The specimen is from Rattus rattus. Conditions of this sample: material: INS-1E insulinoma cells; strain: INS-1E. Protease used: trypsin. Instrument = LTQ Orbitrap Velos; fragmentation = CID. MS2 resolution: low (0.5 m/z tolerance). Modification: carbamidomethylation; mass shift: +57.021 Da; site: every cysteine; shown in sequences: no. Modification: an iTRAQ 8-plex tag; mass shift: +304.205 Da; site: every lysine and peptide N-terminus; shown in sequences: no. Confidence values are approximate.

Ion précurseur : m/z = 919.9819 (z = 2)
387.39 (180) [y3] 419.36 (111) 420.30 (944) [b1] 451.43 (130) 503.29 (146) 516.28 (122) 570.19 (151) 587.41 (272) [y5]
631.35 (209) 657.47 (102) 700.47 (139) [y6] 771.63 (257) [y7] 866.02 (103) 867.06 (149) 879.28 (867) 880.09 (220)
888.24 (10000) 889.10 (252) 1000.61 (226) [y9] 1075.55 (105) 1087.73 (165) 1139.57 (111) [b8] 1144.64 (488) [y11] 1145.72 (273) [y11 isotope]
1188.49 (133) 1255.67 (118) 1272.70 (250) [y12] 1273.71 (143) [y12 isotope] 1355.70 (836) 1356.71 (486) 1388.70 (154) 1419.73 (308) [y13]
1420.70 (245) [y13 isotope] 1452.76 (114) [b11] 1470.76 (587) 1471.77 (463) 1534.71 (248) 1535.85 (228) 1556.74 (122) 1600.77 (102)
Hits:
  DM(ox)QGSTQALAEIVR [highly likely]
Modifications: oxidation on M2
Molecular formula: C69[13C]7H131N22[15N]O27S
Precursor error: -1.0 ppm
Explained intensity: 19%
Backbone bonds with an ion: 8 of 13
From protein: Dystonin (Dst, A0A8I5ZQD4)
Position in protein: 3780-3793
Measured neutral mass: 1837.949 Da
Order taken from the database: G4-S5, T6-Q7, A10-E11, I12-R14